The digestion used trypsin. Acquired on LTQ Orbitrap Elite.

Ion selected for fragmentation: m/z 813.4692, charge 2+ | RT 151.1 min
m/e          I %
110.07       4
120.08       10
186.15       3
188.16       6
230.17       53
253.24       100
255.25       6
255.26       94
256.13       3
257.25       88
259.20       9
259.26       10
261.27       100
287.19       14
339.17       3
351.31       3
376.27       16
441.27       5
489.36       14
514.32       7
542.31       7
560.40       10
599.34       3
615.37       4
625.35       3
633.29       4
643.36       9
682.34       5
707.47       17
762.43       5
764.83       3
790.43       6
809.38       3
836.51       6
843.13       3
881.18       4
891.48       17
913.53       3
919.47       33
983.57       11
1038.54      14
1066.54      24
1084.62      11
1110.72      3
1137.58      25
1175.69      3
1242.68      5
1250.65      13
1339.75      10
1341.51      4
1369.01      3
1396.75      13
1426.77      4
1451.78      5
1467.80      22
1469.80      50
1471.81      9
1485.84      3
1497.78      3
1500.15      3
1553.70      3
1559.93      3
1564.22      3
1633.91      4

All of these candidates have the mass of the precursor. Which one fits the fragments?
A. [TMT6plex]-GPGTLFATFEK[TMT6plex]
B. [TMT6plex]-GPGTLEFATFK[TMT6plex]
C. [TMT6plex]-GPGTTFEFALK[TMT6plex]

[TMT6plex]-GPGTTFEFALK[TMT6plex], choice C. Matched b and y ion counts: 8 for A, 8 for B and 17 for C.

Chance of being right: 99%
Annotation: 230.17 [tag ion], 919.47 [b7], 1137.58 [b9], 1066.54 [b8], 891.48 [a7], 707.47 [y4], 376.27 [y1], 489.36 [y2], 287.19 [b1], 1038.54 [a8], 1250.65 [b10], 983.57 [y6], 1084.62 [y7], 1339.75 [y10], 560.40 [y3], 120.08 [imm F], 643.36 [b5], 259.20 [a1], 542.31 [b4], 514.32 [a4], 790.43 [b6], 836.51 [y5], 762.43 [a6], 441.27 [b3], 615.37 [a5], 633.29 [int. PGTTFE], 625.35 [b5-H2O], 256.13 [int. PGT]